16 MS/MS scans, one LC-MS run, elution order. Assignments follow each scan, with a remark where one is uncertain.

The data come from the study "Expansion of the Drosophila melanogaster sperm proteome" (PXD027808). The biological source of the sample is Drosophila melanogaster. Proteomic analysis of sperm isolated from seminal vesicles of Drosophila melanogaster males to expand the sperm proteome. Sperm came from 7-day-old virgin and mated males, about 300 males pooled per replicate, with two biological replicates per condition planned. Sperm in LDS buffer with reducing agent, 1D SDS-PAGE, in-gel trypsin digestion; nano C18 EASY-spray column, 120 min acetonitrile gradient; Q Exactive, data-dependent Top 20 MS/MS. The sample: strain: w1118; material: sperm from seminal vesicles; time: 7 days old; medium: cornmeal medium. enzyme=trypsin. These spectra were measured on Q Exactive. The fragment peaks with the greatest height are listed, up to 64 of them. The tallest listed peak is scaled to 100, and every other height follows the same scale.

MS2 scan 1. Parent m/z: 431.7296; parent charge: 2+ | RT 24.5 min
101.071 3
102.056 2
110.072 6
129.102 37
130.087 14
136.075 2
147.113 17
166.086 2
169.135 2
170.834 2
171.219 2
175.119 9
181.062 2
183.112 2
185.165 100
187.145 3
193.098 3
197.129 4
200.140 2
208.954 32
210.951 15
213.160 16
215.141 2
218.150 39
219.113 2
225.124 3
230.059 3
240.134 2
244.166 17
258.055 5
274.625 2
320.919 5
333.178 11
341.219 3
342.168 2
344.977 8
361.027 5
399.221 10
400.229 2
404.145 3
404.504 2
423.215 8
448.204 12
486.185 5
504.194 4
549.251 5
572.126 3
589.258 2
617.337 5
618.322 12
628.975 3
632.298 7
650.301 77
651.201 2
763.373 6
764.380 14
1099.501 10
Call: VITTDN[+0.9840]AK
Confidence: 0.99
Alternative assignments: -
Identified fragments:
- 129.102: y1-18
- 130.087: y1-17
- 147.113: y1
- 185.165: a2
- 187.145: internal-IT-28
- 197.129: internal-IT-18
- 200.140: y2-18
- 213.160: b2
- 215.141: internal-IT
- 218.150: y2
- 333.178: y3
- 423.215: parent-17^2
- 448.204: y4
- 549.251: y5
- 650.301: y6

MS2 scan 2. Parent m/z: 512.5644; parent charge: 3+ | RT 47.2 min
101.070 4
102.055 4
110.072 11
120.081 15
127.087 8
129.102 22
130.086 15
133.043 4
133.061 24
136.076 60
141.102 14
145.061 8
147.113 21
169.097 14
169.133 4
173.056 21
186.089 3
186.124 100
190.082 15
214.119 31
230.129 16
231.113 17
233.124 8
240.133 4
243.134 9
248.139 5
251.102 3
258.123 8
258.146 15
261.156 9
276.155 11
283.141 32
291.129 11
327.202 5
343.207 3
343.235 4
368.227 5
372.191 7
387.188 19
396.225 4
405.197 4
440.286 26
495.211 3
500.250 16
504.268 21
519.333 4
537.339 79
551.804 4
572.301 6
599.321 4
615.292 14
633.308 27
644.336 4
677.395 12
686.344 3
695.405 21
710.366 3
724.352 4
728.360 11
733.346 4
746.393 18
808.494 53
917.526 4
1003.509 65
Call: SGGSC[+57.0215]MVFHPVDNK selected as M+1
Confidence: 0.50
Alternative assignments: -
Identified fragments:
- 110.072: imm. H
- 120.081: imm. F
- 129.102: y1-18
- 130.086: y1-17
- 133.043: imm. C(cam)
- 145.061: b2
- 147.113: y1
- 261.156: y2
- 572.301: y5

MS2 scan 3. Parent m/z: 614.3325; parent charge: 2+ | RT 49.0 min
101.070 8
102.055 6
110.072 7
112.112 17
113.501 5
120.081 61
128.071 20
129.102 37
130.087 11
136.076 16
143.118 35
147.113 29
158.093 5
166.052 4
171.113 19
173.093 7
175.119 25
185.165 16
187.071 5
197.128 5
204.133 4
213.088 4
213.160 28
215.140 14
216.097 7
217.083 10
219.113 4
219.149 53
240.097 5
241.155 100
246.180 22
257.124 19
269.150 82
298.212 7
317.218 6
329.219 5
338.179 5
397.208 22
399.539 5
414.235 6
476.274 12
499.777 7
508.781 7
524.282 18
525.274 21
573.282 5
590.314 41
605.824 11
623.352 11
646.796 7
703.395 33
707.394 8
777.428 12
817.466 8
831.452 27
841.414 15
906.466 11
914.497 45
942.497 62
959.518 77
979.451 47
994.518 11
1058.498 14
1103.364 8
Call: [+26.0157]-IEQQINTEVK
Confidence: 0.85
Alternative assignments: -
Identified fragments:
- 101.070: imm. Q
- 102.055: imm. E
- 112.112: a1
- 129.102: y1-18
- 130.087: y1-17
- 147.113: y1
- 216.097: internal-NT
- 241.155: a2
- 246.180: y2
- 257.124: internal-QQ
- 269.150: b2
- 397.208: b3
- 476.274: y4
- 525.274: b4
- 573.282: y5-17
- 590.314: y5
- 605.824: parent-17^2
- 703.395: y6
- 831.452: y7
- 942.497: y8-17
- 959.518: y8

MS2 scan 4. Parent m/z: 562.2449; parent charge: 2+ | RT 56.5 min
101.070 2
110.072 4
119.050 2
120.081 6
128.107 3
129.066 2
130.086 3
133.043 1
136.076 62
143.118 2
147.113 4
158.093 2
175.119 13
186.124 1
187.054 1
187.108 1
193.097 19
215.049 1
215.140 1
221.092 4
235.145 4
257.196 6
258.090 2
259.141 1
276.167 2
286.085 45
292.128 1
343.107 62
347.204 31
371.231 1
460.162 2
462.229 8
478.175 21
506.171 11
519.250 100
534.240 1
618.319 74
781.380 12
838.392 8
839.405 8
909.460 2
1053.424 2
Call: C[+39.9949]AAGYVGDATR
Confidence: 0.75
Alternative assignments: -
Identified fragments:
- 101.070: internal-AG-28
- 129.066: internal-AG
- 136.076: imm. Y
- 158.093: y1-17
- 175.119: y1
- 187.054: a2
- 193.097: internal-GY-28
- 215.049: b2
- 221.092: internal-GY
- 258.090: a3
- 259.141: y2-17
- 276.167: y2
- 286.085: b3
- 292.128: internal-AGY
- 343.107: b4
- 347.204: y3
- 462.229: y4
- 478.175: a5
- 506.171: b5
- 519.250: y5
- 618.319: y6
- 781.380: y7

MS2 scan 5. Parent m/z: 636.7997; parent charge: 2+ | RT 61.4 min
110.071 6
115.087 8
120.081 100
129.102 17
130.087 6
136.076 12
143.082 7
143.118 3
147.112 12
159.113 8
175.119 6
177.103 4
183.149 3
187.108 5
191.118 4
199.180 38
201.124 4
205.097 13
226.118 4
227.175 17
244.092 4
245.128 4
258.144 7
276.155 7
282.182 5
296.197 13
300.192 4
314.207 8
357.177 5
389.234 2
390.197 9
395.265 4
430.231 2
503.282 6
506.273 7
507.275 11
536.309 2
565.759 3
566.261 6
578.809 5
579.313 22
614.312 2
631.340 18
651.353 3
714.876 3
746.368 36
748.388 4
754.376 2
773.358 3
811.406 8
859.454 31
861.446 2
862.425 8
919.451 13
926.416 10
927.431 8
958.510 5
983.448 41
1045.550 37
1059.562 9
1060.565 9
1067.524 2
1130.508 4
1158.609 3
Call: AAFGN[+0.9840]GAM[+15.9949]FIEK
Confidence: 0.99
Alternative assignments: -
Identified fragments:
- 115.087: a2
- 120.081: imm. F
- 129.102: y1-18
- 130.087: y1-17
- 143.082: b2
- 147.112: y1
- 244.092: internal-N[+0.9840]GA
- 258.144: y2-18
- 276.155: y2
- 389.234: y3
- 536.309: y4
- 565.759: y10^2
- 754.376: y6
- 811.406: y7
- 862.425: y8-64
- 919.451: y9-64
- 926.416: y8
- 983.448: y9
- 1130.508: y10

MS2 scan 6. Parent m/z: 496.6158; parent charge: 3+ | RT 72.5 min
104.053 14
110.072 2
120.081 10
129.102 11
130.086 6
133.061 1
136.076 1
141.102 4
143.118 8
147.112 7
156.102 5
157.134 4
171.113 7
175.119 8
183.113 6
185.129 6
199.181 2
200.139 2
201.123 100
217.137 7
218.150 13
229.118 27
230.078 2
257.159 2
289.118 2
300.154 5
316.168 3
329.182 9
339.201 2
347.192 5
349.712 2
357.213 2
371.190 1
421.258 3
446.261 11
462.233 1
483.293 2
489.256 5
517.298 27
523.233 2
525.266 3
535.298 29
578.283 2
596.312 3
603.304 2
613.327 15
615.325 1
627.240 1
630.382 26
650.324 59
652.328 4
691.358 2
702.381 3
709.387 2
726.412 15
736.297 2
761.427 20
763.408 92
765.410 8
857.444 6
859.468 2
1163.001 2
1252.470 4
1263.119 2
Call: DKLAQGLMLAVEAK selected as M+1
Confidence: 0.98
Alternative assignments: -
Identified fragments:
- 104.053: imm. M
- 129.102: y1-18
- 130.086: y1-17
- 143.118: internal-GL-28
- 147.112: y1
- 157.134: internal-LA-28
- 171.113: internal-GL
- 185.129: internal-LA
- 200.139: y2-18
- 201.123: y2-17
- 218.150: y2
- 229.118: internal-VE
- 300.154: internal-AVE
- 316.168: internal-MLA
- 329.182: y3-18
- 339.201: b3-18
- 347.192: y3
- 357.213: b3
- 371.190: internal-AVEA
- 446.261: y4
- 517.298: y5
- 596.312: b6-17
- 613.327: b6
- 630.382: y6
- 709.387: b7-17
- 726.412: b7
- 761.427: y7
- 857.444: b8

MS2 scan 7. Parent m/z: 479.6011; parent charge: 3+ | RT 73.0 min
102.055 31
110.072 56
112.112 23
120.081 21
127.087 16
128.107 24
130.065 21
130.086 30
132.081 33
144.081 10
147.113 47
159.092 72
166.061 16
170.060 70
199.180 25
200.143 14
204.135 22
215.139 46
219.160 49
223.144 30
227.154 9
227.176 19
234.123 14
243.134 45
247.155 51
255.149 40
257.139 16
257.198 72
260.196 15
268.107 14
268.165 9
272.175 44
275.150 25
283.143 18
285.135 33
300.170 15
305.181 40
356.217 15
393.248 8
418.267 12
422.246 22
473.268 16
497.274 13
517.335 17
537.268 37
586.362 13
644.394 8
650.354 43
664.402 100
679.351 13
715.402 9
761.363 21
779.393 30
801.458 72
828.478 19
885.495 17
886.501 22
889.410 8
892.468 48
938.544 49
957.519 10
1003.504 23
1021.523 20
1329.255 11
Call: WLLELEIDM[+15.9949]KK selected as M+3
Confidence: 0.99
Alternative assignments: -
Identified fragments:
- 102.055: imm. E
- 130.086: y1-17
- 147.113: y1
- 159.092: imm. W
- 257.198: y2-18
- 272.175: a2
- 300.170: b2
- 356.217: internal-LLE
- 422.246: y3
- 473.268: y4-64
- 537.268: y4
- 650.354: y5
- 715.402: y6-64
- 779.393: y6
- 828.478: y7-64
- 892.468: y7
- 957.519: y8-64
- 1003.504: y8-18
- 1021.523: y8

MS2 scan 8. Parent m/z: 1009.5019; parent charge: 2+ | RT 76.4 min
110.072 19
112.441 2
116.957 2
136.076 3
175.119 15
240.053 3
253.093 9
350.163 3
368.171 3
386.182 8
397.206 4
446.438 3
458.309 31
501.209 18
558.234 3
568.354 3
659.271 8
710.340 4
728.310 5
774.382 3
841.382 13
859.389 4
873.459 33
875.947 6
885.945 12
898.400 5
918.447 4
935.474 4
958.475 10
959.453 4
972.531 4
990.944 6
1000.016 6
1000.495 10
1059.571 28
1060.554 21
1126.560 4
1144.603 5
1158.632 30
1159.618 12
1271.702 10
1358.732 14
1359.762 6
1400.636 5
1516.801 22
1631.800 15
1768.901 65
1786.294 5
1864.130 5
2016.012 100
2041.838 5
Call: FTHDGTSIVSVWNDGIIR selected as M+1
Confidence: 0.90
Alternative assignments: -
Identified fragments:
- 110.072: imm. H
- 175.119: y1
- 253.093: internal-HD
- 368.171: b3-18
- 386.182: b3
- 458.309: y4
- 501.209: b4
- 558.234: b5
- 659.271: b6
- 728.310: b7-18
- 841.382: b8-18
- 859.389: b8
- 873.459: y7
- 875.947: y16-18^2
- 935.474: y17^2
- 958.475: b9
- 972.531: y8
- 1000.016: parent-18^2
- 1000.495: parent-17^2
- 1059.571: y9
- 1126.560: b11-18
- 1158.632: y10
- 1271.702: y11
- 1358.732: y12
- 1516.801: y14
- 1768.901: y16

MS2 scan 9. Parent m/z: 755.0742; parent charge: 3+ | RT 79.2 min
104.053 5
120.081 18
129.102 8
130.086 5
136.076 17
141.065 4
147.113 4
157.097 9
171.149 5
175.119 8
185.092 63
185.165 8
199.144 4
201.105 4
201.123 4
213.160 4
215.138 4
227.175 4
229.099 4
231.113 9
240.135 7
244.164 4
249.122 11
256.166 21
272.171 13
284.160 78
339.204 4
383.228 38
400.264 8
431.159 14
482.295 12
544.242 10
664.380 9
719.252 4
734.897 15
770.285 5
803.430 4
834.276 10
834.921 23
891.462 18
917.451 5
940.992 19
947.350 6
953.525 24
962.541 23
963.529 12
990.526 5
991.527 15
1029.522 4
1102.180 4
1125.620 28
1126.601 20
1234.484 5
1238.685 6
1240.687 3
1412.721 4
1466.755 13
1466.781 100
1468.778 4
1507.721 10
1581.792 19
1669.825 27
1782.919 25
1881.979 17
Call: [+26.0157]-TGVVVISDPMLYGQITYKPR
Confidence: 0.85
Alternative assignments: -
Identified fragments:
- 104.053: imm. M
- 136.076: imm. Y
- 157.097: a2
- 171.149: internal-VV-28
- 175.119: y1
- 185.092: b2
- 185.165: internal-VI-28
- 199.144: internal-VV
- 201.105: internal-PM-28
- 201.123: internal-IS
- 213.160: internal-VI
- 215.138: internal-IT
- 229.099: internal-PM
- 256.166: a3
- 272.171: y2
- 284.160: b3
- 383.228: b4
- 400.264: y3
- 431.159: internal-SDPM
- 482.295: b5
- 664.380: y5
- 834.921: y14^2
- 891.462: y15^2
- 940.992: y16^2
- 962.541: y8
- 990.526: y17^2
- 1238.685: y10
- 1466.781: y12
- 1581.792: y13

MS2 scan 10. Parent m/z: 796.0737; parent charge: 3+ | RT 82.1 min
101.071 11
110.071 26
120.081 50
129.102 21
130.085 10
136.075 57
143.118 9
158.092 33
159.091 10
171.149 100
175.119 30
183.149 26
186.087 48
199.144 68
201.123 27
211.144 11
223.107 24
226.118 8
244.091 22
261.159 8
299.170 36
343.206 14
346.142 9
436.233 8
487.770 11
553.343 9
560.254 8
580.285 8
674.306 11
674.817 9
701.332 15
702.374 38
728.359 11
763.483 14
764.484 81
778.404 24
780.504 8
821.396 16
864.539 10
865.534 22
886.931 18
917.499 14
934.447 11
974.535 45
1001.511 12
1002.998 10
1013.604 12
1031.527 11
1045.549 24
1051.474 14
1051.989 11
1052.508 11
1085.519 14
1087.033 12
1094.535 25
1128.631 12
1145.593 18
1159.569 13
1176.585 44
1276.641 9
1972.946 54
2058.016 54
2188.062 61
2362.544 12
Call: VVEGPSVYEHIMAPVFQLQDK
Confidence: 0.90
Alternative assignments: -
Identified fragments:
- 101.071: imm. Q
- 110.071: imm. H
- 120.081: imm. F
- 129.102: y1-18
- 130.085: y1-17
- 136.075: imm. Y
- 171.149: a2
- 199.144: b2
- 487.770: y8^2
- 580.285: y10-17^2
- 778.404: y6
- 974.535: y8
- 1001.511: y17^2
- 1045.549: y9
- 1085.519: y19-18^2
- 1094.535: y19^2
- 1159.569: y10-17
- 1176.585: y10
- 2188.062: y19

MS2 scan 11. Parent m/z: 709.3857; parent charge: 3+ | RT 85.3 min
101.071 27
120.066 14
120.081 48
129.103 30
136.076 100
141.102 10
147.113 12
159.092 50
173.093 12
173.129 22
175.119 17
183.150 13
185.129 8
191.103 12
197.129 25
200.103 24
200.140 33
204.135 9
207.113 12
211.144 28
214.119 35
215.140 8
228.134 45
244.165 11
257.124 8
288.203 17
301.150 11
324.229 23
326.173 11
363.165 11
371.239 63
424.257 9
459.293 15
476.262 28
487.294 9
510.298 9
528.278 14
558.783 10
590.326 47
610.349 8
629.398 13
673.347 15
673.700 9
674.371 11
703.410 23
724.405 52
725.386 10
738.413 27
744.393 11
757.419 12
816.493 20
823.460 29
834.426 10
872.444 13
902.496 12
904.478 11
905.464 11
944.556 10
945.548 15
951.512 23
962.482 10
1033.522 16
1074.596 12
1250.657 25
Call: NVDKAPVVQLADPLLYAQAT
Confidence: 0.90
Alternative assignments: -
Identified fragments:
- 101.071: imm. Q
- 120.066: y1
- 136.076: imm. Y
- 173.093: y2-18
- 191.103: y2
- 214.119: b2
- 301.150: a3
- 324.229: internal-PLL
- 326.173: internal-DPL
- 363.165: internal-YAQ
- 424.257: internal-PVVQ
- 476.262: b9^2
- 487.294: internal-PLLY
- 528.278: b5
- 674.371: b13^2
- 724.405: b7
- 823.460: b8
- 951.512: b9
- 1250.657: b12

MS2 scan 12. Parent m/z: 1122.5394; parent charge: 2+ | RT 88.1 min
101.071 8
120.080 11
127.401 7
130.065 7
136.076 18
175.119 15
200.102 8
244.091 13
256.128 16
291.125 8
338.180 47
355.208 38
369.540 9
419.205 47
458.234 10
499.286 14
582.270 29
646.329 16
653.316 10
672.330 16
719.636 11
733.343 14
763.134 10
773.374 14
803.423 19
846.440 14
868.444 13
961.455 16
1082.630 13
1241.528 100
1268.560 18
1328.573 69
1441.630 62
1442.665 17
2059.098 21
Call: PASTGLYILSPDFNDLSDYR
Confidence: 0.90
Alternative assignments: -
Identified fragments:
- 120.080: imm. F
- 136.076: imm. Y
- 175.119: y1
- 256.128: b3
- 338.180: y2
- 653.316: y5
- 672.330: b7-18
- 803.423: b8
- 1241.528: y10
- 1328.573: y11
- 1441.630: y12

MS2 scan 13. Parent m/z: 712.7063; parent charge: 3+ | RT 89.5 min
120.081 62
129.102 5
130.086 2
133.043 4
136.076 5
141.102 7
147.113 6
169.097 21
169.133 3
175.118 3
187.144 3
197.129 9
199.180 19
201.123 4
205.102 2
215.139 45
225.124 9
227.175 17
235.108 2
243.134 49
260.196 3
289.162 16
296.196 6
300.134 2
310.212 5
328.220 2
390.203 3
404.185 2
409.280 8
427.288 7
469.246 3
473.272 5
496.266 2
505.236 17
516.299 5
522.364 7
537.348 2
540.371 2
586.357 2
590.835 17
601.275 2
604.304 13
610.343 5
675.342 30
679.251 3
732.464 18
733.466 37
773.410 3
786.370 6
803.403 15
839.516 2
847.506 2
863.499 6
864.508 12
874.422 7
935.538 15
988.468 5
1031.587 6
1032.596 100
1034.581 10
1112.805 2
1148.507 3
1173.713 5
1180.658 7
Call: LIVTILADFC[+57.0215]NAQAVTDNR selected as M+2
Confidence: 0.98
Alternative assignments: -
Identified fragments:
- 120.081: imm. F
- 133.043: imm. C(cam)
- 175.118: y1
- 199.180: a2
- 227.175: b2
- 289.162: y2
- 310.212: internal-TIL-18
- 328.220: internal-TIL
- 404.185: y3
- 409.280: b4-18
- 427.288: b4
- 505.236: y4
- 522.364: b5-18
- 540.371: b5
- 604.304: y5
- 675.342: y6
- 786.370: y7-17
- 803.403: y7
- 839.516: b8
- 874.422: y8
- 988.468: y9
- 1148.507: y10

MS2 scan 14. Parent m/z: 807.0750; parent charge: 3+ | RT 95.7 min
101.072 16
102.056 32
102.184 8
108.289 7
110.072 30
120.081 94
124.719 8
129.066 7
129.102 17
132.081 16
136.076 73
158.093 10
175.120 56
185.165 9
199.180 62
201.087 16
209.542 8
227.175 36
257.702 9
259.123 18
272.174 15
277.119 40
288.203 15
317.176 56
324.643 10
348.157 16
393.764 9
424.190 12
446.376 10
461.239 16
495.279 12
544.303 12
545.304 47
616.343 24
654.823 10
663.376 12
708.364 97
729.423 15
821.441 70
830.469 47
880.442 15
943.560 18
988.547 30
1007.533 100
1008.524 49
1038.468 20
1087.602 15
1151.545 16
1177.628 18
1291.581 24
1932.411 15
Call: FEFLNEVYNTM[+15.9949]ALTLAEQLR selected as M+1
Confidence: 0.85
Alternative assignments: -
Identified fragments:
- 101.072: imm. Q
- 102.056: imm. E
- 120.081: imm. F
- 136.076: imm. Y
- 158.093: y1-17
- 175.120: y1
- 277.119: b2
- 288.203: y2
- 424.190: b3
- 545.304: y4
- 616.343: y5
- 729.423: y6
- 830.469: y7
- 943.560: y8

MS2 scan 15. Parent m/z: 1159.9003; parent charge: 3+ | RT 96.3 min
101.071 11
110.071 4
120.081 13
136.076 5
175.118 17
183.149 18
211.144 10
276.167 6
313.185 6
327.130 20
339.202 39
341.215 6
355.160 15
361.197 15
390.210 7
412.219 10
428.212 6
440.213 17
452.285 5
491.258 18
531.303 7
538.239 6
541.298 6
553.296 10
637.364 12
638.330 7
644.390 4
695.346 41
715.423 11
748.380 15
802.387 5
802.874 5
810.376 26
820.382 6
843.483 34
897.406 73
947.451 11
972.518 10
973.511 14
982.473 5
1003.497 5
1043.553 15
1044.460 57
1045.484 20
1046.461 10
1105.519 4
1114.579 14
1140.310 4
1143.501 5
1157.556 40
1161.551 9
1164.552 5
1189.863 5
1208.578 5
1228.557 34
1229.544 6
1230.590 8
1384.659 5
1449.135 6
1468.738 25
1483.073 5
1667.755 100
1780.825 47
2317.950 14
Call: SM[+15.9949]FRPISMM[+31.9898]VPDNIIIAENLLFSDGFTNTR
Confidence: 0.45
Alternative assignments: SM[+15.9949]FRPISM[+31.9898]MVPDNIIIAENLLFSDGFTNTR (0.40)
These differ only in where the modification sits.
Identified fragments, assuming the first:
- 120.081: imm. F
- 175.118: y1
- 183.149: internal-PI-28
- 211.144: internal-PI
- 276.167: y2
- 327.130: internal-PDN
- 341.215: internal-NII
- 390.210: y3
- 428.212: internal-IAEN
- 440.213: internal-PDNI
- 491.258: y4
- 538.239: b4
- 553.296: internal-PDNII
- 638.330: y5
- 695.346: y6
- 748.380: b6
- 810.376: y7
- 897.406: y8
- 947.451: b16^2
- 1044.460: y9
- 1157.556: y10
- 1164.552: b10-64
- 1228.557: b10
- 1384.659: y12
- 1667.755: b14
- 1780.825: b15

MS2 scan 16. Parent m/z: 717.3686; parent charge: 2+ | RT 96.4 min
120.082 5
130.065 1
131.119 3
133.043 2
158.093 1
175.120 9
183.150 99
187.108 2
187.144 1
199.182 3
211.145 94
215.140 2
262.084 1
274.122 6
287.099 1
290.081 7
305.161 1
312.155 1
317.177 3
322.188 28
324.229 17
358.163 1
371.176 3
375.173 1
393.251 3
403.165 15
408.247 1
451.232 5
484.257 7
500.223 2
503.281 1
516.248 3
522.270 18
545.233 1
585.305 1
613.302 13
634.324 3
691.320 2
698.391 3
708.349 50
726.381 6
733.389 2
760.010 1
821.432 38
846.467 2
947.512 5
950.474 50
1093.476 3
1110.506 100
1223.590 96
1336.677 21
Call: PLLC[+57.0215]EIWAEFR
Confidence: 0.99
Alternative assignments: -
Identified fragments:
- 120.082: imm. F
- 133.043: imm. C(cam)
- 158.093: y1-17
- 175.120: y1
- 183.150: a2
- 211.145: b2
- 262.084: internal-C[+57.0215]E-28
- 274.122: internal-LC[+57.0215]
- 290.081: internal-C[+57.0215]E
- 305.161: y2-17
- 322.188: y2
- 324.229: b3
- 403.165: internal-LC[+57.0215]E
- 451.232: y3
- 484.257: b4
- 516.248: internal-LLC[+57.0215]E
- 522.270: y4
- 585.305: a5
- 613.302: b5
- 691.320: y5-17
- 698.391: a6
- 708.349: y5
- 726.381: b6
- 821.432: y6
- 950.474: y7
- 1093.476: y8-17
- 1110.506: y8
- 1223.590: y9
- 1336.677: y10